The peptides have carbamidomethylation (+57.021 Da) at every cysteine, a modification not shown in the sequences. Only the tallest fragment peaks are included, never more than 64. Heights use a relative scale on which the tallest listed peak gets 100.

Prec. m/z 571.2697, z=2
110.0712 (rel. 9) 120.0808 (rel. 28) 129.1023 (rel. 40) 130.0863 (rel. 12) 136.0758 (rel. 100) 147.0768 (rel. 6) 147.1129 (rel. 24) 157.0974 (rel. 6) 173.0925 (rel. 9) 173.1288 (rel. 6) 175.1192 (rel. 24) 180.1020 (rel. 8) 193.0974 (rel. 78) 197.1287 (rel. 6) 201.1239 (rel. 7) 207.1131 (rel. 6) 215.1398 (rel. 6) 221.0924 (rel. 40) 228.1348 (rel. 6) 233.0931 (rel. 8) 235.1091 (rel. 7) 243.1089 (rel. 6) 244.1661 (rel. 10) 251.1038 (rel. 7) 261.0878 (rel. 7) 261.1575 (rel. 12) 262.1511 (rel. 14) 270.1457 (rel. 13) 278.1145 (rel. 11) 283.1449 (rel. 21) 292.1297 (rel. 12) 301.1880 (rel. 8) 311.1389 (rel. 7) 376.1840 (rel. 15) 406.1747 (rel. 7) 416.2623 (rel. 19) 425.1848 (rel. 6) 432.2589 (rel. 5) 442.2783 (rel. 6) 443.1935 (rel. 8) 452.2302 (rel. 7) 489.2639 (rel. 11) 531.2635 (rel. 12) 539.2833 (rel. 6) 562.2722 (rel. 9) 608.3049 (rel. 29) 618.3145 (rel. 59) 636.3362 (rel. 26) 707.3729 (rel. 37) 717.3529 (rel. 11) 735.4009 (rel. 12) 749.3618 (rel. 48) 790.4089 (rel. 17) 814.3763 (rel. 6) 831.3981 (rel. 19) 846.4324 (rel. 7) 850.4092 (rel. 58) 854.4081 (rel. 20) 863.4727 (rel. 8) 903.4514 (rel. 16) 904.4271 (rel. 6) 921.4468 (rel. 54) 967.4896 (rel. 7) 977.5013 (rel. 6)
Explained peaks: y1 at 175.1192; y3 at 416.2623; y6 at 749.3618; y7 at 850.4092; y8 at 921.4468; b2 at 221.0924; b3 at 292.1297; y8-NH3 at 904.4271; a2 at 193.0974; internal AT at 173.0925; internal YA-CO at 207.1131; internal YA at 235.1091; immonium Y at 136.0758
Candidates, best first: {"GYATMSDIQR": 0.99}
PTMs: none; Calculated mass: 1140.5234 Da; Precursor mass error: +1.3 ppm; Cleavages seen: 5 of 9; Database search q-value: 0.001; Residues the ladder does not order: G1-Y2, M5-D7, I8-Q9

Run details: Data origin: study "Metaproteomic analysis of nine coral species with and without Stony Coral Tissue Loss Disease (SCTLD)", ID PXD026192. Protease for the digest: trypsin. Tandem mass spectra were obtained on Orbitrap Fusion Lumos.